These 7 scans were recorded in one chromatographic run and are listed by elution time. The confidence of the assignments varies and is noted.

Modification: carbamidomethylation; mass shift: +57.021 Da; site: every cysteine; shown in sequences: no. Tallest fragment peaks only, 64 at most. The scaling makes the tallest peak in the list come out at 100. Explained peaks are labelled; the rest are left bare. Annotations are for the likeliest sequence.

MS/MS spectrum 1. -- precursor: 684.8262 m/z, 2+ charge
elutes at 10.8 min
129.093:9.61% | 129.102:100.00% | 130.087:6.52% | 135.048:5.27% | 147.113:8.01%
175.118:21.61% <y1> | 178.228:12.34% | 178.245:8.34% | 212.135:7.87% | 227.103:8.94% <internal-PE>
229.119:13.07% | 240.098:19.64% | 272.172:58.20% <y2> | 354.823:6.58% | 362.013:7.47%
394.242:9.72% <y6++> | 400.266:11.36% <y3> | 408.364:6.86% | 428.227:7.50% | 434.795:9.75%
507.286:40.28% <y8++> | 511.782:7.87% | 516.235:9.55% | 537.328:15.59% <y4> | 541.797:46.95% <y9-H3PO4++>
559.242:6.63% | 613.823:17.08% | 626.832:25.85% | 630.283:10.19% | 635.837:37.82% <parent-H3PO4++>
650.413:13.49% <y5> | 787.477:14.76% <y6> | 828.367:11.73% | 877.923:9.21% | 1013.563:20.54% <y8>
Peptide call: STS[Phospho]PEHLHKPR
Match probability: 0.95
Intensity explained: 48%; Protein match: Coiled-coil domain-containing protein 85A (Ccdc85a, Q5SP85)

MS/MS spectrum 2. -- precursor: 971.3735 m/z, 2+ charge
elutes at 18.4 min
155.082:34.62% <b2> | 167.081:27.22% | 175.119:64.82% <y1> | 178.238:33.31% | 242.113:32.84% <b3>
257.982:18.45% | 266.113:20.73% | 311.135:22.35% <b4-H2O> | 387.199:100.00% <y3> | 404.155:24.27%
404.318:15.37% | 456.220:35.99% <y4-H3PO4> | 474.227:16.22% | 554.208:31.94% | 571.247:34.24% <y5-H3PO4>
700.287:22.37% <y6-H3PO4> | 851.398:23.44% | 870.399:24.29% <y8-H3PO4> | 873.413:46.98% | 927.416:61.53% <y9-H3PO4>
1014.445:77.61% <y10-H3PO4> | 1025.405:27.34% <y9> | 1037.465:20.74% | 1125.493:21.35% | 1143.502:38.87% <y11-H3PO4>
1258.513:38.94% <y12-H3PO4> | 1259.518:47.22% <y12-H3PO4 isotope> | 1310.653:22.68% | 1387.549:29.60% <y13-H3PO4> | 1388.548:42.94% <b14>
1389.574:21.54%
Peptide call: GPSSQEDESGGLEDS[Phospho]PDR
Match probability: 0.99
Intensity explained: 68%; Protein match: Band 4.1-like protein 1 (Epb41l1, Q9Z2H5)

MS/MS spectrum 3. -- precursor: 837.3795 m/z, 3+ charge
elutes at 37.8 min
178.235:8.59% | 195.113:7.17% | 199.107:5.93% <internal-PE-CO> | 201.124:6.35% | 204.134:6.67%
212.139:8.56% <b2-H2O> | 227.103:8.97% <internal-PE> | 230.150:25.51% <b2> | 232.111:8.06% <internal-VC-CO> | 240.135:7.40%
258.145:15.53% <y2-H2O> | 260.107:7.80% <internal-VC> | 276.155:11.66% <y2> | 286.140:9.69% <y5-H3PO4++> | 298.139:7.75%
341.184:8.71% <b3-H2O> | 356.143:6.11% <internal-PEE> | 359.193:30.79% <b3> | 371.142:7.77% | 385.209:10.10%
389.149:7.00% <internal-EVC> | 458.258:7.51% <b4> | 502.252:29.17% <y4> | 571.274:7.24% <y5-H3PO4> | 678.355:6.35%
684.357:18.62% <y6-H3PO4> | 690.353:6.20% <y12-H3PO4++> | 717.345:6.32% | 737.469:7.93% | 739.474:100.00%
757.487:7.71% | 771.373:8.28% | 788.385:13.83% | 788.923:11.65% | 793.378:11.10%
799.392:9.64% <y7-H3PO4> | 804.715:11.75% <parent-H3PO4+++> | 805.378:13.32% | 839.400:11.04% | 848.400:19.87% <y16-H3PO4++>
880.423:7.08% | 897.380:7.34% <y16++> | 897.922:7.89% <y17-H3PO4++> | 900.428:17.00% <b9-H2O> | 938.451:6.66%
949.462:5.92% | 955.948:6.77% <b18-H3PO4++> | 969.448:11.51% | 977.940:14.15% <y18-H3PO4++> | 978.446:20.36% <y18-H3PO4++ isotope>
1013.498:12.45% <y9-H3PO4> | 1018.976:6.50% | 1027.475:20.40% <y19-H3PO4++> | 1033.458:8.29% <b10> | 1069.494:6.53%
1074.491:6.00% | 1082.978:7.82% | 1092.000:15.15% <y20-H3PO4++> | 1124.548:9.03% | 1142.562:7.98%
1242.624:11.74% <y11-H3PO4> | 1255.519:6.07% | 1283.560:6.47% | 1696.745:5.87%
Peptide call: TKEVCVSGGDHTQLTDLS[Phospho]PEEK
Match probability: 0.99
Intensity explained: 53%; Protein match: A-kinase anchor protein 12 (Akap12, Q9WTQ5)

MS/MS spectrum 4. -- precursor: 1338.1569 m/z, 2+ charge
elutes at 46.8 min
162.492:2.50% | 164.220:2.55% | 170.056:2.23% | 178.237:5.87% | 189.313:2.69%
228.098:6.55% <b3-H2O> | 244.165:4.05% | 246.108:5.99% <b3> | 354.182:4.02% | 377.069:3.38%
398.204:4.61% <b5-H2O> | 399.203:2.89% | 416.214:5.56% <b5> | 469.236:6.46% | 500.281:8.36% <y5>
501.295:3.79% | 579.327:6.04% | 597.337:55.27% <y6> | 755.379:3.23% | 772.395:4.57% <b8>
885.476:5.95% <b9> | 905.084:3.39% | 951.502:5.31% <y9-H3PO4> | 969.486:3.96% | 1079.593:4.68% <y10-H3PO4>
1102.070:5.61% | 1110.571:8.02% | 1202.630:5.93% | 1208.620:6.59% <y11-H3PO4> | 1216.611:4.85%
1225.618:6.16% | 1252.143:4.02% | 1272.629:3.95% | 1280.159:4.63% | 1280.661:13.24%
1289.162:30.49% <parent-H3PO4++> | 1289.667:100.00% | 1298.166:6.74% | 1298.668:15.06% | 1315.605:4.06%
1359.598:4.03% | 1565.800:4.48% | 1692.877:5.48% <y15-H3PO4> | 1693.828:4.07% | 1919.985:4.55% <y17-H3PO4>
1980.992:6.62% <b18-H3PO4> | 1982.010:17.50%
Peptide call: SSAIGIENIQEVQEKRES[Phospho]PPAGQK
Match probability: 0.90
Intensity explained: 37%; Protein match: Rap1 GTPase-activating protein 1 (Rap1gap, A2ALS5)

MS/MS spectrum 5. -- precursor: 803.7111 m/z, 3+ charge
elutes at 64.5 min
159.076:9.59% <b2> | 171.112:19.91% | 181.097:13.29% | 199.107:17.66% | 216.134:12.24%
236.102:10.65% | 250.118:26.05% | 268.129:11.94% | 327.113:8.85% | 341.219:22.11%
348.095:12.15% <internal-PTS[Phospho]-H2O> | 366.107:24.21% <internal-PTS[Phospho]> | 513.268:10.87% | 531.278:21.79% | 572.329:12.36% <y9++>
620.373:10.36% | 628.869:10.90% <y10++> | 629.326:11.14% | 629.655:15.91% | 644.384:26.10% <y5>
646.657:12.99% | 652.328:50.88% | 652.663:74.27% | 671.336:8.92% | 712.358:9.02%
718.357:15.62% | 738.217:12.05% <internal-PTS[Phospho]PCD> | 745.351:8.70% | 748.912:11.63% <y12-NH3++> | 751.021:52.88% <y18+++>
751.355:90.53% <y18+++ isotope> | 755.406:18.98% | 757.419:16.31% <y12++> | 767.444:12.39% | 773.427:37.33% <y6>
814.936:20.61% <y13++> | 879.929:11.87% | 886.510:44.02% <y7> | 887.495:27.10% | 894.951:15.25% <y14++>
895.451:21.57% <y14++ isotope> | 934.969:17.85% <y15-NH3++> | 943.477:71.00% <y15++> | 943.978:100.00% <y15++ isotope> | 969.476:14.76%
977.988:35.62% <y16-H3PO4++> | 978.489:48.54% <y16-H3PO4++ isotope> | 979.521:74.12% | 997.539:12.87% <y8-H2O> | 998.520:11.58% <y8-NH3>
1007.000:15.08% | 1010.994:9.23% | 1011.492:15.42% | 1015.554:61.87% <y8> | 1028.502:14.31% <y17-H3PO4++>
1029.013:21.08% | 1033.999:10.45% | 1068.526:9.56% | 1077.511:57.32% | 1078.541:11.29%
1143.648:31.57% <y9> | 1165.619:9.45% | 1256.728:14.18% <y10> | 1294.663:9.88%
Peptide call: SAPTS[Phospho]PCDQELKELENNIRK
Match probability: 0.98
Intensity explained: 54%; Protein match: Protein kinase C epsilon type (Prkce, P16054)

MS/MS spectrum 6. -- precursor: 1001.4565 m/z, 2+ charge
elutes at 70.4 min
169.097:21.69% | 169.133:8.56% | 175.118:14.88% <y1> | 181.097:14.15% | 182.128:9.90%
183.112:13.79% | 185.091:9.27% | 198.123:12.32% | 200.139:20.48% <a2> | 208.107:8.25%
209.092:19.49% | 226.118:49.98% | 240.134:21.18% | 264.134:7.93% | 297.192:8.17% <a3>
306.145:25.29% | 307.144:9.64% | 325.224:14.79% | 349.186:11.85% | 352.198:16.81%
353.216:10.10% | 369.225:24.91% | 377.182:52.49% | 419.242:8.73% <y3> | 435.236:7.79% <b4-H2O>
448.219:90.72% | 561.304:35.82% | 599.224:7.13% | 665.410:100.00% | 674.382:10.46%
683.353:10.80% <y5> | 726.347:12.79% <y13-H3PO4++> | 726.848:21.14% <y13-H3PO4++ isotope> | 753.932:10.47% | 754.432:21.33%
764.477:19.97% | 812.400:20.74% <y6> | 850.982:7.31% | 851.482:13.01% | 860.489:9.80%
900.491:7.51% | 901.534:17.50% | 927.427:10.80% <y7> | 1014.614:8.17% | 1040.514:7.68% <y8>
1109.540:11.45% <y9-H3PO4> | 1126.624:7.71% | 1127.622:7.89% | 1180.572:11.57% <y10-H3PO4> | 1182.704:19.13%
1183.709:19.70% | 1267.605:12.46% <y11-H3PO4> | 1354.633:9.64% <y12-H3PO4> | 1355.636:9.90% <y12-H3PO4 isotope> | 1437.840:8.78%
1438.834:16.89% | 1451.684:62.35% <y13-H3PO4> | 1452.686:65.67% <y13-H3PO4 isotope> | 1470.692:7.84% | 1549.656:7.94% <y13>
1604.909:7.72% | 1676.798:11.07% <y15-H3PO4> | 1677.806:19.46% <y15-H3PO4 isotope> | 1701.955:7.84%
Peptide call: QVPQPSSAS[Phospho]LDEYTLMR
Match probability: 0.95
Intensity explained: 31%; Protein match: Insulin receptor substrate 2 (Irs2, P81122)

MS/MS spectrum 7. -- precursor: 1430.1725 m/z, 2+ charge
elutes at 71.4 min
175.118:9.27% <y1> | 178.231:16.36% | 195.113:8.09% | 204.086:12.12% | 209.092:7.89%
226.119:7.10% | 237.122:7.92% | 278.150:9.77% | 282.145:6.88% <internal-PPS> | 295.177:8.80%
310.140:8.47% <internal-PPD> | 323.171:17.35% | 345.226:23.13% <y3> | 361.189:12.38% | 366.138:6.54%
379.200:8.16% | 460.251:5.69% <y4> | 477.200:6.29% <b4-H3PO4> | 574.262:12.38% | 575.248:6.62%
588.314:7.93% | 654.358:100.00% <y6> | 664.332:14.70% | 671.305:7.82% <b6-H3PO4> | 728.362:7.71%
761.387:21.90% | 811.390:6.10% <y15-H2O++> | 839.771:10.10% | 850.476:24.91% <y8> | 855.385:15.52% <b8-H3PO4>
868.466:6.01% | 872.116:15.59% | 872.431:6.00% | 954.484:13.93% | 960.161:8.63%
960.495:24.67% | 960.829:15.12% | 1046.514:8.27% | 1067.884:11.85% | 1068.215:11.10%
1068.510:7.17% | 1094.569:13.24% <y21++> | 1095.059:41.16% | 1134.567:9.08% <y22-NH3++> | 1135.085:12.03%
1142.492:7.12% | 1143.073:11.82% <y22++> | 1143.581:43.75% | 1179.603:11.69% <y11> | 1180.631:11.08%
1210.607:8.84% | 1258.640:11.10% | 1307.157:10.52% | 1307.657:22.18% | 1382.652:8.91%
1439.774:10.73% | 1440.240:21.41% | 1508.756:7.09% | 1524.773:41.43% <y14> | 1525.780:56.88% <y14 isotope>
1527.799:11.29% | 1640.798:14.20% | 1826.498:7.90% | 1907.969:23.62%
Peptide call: T[Phospho]YETPPPSPGLDPTFSNQPVPPDAVR
Match probability: 0.50
Runners-up: TYET[Phospho]PPPSPGLDPTFSNQPVPPDAVR (prob. 0.35)
Protein match: MAGUK p55 subfamily member 2 (Mpp2, Q9WV34)

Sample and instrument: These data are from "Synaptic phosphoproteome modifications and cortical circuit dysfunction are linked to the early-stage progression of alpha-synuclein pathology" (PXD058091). Material from Mus musculus was analysed. Sample conditions: strain: C57; material: sensorimotor cortex homogenate; treatment: monomeric alpha-synuclein (control); time: 3 months post-injection; extract: phosphopeptide enrichment (PolyMAC). The proteins were cleaved with trypsin. MS/MS on Orbitrap Fusion Lumos, fragmentation by HCD.